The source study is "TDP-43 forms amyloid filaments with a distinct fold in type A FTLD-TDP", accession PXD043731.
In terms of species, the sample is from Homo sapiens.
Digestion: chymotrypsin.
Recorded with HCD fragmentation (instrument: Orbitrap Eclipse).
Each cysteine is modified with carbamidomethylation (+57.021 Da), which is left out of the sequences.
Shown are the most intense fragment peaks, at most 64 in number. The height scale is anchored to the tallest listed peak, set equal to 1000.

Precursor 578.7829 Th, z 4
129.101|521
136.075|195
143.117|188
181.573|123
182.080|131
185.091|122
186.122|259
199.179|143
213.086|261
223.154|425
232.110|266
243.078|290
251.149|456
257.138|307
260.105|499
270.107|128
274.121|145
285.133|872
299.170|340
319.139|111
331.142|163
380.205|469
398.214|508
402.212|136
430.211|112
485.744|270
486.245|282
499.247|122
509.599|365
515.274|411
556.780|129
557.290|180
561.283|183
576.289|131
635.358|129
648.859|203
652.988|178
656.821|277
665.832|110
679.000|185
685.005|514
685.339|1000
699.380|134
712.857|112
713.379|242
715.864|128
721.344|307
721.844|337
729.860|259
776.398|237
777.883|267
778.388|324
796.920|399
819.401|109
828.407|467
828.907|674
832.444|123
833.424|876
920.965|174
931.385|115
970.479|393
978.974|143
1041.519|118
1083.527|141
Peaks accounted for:
y1 182.080
y2 319.139
y4 576.289
y6 776.398
y7 833.424
y8 970.479
y8^2+ 485.744
y9 1041.519
y10^2+ 556.780
y12^2+ 656.821
y13^2+ 721.344
y14^2+ 777.883
y15^2+ 828.407
y17^2+ 920.965
y19^3+ 685.005
b2 260.105
y15-18^2+ 819.401
a2 232.110
int(PDG) 270.107
int(PDGKT) 499.247
imm Y 136.075
y8^2+ isotope 486.245
y19^3+ isotope 685.339
y13^2+ isotope 721.844
y14^2+ isotope 778.388
y15^2+ isotope 828.907
Top hit: VCPDGKTIEAEAAHGTVTRHY, probability 0.99
Molecular formula: C98H154N30O33S | Monoisotopic mass: 2311.1015 Da | Precursor error: +0.4 ppm | Explained intensity: 47% | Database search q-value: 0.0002 | Observed mass: 2311.102 Da | Order not shown by the fragments: V1-C2, P3-D4, G5-K6, A10-E11, T16-V17, T18-R19